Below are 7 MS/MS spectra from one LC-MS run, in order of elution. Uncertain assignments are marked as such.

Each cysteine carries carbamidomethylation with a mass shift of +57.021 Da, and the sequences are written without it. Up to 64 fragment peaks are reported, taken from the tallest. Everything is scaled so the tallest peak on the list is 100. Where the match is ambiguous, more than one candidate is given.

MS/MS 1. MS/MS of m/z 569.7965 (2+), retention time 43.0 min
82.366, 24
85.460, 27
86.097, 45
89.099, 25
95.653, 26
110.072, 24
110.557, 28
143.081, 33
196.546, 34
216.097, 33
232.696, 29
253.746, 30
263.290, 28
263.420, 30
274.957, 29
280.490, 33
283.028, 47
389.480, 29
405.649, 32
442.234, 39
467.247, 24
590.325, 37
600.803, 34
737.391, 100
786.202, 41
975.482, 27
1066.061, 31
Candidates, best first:
- NTSVFINTSR (0.90)
Formula: C48H79N15O17
Precursor error: +0.5 ppm
Bonds covered: 3 of 9
Protein match: Glyoxylate reductase/hydroxypyruvate reductase (grhprb, A0A671UDP4)
Measured neutral mass: 1137.578 Da
Peak assignments: 86.10 imm(L/I), 216.10 b(2), 590.33 y(5), 737.39 y(6)

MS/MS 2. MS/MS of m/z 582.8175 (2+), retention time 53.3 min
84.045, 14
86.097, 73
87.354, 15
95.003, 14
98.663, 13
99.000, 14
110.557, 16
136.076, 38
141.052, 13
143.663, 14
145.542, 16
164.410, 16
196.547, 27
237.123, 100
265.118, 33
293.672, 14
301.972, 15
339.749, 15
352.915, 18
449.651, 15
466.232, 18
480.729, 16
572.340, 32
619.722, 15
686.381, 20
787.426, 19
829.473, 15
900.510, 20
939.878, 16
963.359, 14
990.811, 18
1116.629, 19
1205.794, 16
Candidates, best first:
- TYITNPASGLK (0.90)
Formula: C52H85N13O17
Precursor error: +1.6 ppm
Bonds covered: 4 of 10
Protein match: Hephaestin (CP, A0A671YT73)
Measured neutral mass: 1163.620 Da
Peak assignments: 86.10 imm(L/I), 136.08 imm(Y), 237.12 a(2), 265.12 b(2), 572.34 y(6), 686.38 y(7), 787.43 y(8), 900.51 y(9)

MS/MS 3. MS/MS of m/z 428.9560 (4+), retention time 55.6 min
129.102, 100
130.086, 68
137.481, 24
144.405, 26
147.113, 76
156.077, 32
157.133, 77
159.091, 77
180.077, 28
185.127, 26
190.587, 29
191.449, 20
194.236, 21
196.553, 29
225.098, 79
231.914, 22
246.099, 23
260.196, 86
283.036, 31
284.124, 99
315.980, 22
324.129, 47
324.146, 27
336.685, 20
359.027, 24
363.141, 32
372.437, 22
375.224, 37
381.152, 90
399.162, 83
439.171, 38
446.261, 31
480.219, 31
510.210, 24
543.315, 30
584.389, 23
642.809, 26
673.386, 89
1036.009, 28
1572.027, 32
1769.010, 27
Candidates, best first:
- HSSSVADHWYPADLK (0.99)
Formula: C77H109N21O24
Precursor error: -0.3 ppm
Bonds covered: 7 of 14
Protein match: glutathione transferase (gstt1a, A0A671X715)
Measured neutral mass: 1711.795 Da
Peak assignments: 129.10 y(1)-H2O, 130.09 y(1)-NH3, 147.11 y(1), 159.09 imm(W), 225.10 b(2), 260.20 y(2), 284.12 int PAD, 324.13 int ADH, 375.22 y(3), 381.15 b(4)-H2O, 399.16 b(4), 439.17 int DHW, 446.26 y(4), 480.22 b(5)-H2O, 510.21 int ADHW, 543.32 y(5)

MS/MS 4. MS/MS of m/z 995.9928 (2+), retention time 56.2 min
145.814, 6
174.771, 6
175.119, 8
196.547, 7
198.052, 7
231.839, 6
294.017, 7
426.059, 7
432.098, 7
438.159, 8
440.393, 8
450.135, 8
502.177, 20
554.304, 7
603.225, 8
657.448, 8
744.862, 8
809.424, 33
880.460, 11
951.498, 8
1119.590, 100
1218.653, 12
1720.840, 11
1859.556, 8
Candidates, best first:
- GITPSDSDVPAAAPASPQPGR (0.90)
Formula: C84H135N25O31
Precursor error: -2.3 ppm
Bonds covered: 7 of 20
Protein match: Drebrin-like b (DBNL, A0A671YCF7)
Measured neutral mass: 1989.971 Da
Peak assignments: 175.12 y(1), 502.18 int PSDSD, 554.30 y(5), 809.42 y(8), 880.46 y(9), 951.50 y(10), 1119.59 y(12), 1218.65 y(13)

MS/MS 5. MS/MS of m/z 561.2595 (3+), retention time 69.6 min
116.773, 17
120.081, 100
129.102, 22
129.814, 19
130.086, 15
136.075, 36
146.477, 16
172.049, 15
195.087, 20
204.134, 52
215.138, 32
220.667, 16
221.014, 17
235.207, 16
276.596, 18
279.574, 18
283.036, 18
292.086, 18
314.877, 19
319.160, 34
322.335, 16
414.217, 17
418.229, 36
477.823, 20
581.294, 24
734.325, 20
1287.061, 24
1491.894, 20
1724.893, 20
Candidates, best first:
- GHNQVDTAFMYVDGK (0.90)
Formula: C73H108N20O24S
Precursor error: +0.0 ppm
Bonds covered: 5 of 14
Protein match: Aldo-keto reductase family 7, member A3 (aflatoxin aldehyde reductase) (AKR7L, A0A671VY32)
Measured neutral mass: 1680.757 Da
Peak assignments: 120.08 imm(F), 129.10 y(1)-H2O, 130.09 y(1)-NH3, 136.08 imm(Y), 195.09 b(2), 204.13 y(2), 319.16 y(3), 418.23 y(4), 581.29 y(5), 734.33 b(7)-H2O

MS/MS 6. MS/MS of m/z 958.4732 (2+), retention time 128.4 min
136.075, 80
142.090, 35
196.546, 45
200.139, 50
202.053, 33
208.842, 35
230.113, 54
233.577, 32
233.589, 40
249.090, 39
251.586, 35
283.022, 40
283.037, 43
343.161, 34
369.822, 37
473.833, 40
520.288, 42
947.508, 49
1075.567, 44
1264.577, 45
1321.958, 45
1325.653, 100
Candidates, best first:
- LYGEQSYQFVEHFLR (0.60)
- something else (0.40)
Measured neutral mass: 1914.932 Da
Peak assignments: 136.08 imm(Y), 947.51 y(7), 1075.57 y(8), 1325.65 y(10)

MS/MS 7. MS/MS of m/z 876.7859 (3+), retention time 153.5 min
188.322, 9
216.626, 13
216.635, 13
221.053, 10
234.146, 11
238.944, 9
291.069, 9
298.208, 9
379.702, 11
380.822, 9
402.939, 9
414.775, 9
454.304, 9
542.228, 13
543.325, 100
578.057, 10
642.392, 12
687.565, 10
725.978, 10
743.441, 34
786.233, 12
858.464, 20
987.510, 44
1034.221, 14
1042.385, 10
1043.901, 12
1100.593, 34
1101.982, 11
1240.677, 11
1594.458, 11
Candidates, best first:
- EMLDALGLESIDQLIEDTVPASIR (0.90)
Formula: C113H190N28O41S
Precursor error: -0.2 ppm
Bonds covered: 6 of 23
Protein match: Glycine cleavage system P protein (GLDC, A0A671UIU6)
Measured neutral mass: 2627.336 Da
Peak assignments: 542.23 b(5)-H2O, 543.33 y(5), 642.39 y(6), 743.44 y(7), 858.46 y(8), 987.51 y(9), 1100.59 y(10)

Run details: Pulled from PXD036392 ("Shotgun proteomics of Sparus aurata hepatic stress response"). Sample origin: Sparus aurata. Protease: trypsin. Mass spectrometer: Q Exactive.